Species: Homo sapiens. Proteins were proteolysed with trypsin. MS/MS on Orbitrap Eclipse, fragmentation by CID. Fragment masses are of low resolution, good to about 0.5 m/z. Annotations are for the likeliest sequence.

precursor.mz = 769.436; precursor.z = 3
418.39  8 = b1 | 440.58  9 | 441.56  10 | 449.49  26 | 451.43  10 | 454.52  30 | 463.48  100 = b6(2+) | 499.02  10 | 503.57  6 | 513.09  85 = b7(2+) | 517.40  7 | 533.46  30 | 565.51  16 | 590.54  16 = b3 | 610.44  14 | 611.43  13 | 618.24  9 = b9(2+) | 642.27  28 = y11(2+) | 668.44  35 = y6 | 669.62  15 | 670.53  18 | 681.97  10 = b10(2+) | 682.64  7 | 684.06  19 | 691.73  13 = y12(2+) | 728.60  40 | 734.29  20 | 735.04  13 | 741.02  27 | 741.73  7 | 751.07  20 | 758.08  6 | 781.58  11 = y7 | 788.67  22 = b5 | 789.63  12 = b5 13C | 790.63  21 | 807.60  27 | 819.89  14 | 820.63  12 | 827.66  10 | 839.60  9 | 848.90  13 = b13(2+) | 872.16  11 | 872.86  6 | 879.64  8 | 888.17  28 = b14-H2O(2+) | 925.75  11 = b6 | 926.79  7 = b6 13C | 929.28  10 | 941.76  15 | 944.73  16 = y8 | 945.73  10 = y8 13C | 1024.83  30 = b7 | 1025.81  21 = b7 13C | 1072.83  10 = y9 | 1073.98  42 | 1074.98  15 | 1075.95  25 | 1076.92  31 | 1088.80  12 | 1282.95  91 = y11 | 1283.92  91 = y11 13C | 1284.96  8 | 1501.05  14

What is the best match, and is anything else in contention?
{"[+304.2071]-ITAPTHVPLQYIGPNQPR": "very strong"}

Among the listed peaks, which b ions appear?
b1, b3, b5, b6, b7, b9, b10 and b13.